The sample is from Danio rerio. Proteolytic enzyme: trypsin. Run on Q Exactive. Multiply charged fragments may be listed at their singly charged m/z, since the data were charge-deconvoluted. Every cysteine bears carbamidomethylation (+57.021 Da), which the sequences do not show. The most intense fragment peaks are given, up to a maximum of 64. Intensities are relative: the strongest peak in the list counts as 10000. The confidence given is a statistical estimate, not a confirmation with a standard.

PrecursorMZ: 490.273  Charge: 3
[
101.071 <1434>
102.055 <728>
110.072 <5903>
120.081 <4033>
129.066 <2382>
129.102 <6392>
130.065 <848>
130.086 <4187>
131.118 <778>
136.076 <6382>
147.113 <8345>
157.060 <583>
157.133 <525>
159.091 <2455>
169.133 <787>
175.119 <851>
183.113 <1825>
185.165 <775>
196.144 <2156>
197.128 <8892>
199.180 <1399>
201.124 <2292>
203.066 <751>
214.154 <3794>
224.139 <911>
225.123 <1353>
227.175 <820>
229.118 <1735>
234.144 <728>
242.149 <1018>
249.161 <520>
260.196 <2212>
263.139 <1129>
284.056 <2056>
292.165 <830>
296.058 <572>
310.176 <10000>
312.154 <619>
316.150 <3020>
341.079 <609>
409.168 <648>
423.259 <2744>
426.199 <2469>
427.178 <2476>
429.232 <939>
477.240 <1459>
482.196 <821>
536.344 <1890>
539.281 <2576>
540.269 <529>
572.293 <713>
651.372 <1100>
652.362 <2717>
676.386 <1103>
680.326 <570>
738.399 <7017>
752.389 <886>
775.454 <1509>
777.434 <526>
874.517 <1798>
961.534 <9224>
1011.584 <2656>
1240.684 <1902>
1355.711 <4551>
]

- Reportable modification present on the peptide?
  The answer is no.

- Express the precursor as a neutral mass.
  Result 1467.797 Da; calc: (m/z − 1.00728) × 3.

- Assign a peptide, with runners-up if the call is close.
  1. LDGTAHVVSSEILK	very strong

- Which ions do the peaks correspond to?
  102.055 is E immonium, 110.072 is H immonium, 129.102 is y1-H2O, 130.086 is y1-NH3, 147.113 is y1, 201.124 is a2, 229.118 is b2, 260.196 is y2, 676.386 is y6, 775.454 is y7, 874.517 is y8, 1011.584 is y9, 1240.684 is y12, 1355.711 is y13